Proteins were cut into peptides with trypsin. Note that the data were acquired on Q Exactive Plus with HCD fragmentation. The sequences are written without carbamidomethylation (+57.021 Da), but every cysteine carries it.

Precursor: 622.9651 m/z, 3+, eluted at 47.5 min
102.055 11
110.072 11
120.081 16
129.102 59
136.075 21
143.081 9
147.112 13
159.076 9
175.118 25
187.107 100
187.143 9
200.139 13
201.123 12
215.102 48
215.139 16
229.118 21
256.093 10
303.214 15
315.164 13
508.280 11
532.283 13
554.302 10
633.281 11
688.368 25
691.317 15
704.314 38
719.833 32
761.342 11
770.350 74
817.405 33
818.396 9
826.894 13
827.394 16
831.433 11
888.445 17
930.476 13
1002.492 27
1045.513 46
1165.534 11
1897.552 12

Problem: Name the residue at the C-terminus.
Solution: That is lysine (K).

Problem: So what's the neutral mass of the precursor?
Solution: The calculation (m/z − 1.00728) × 3 returns 1865.873 Da.

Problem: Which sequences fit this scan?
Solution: DVITGSEYNAEGVNDRK (secure)

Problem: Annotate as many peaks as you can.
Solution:
immonium E: 102.055
y1-H2O: 129.102
immonium Y: 136.075
y1: 147.112
int. TG: 159.076
a2: 187.107
int. IT-CO: 187.143
b2: 215.102
int. IT: 215.139
y2: 303.214
y4: 532.283
y6: 688.368
y12++: 691.317
y13++: 719.833
y14-H2O++: 761.342
y14++: 770.350
y7: 817.405
y15-NH3++: 818.396
y15++: 826.894
y15++ M+1: 827.394
y8: 888.445
y9: 1002.492
Probable second peptide in the scan: AKDLLAEAEER/2 at m/z 622.83, with y1 175.118, b2 200.139, b3 315.164, y5 633.281, y6 704.314, y9 1045.513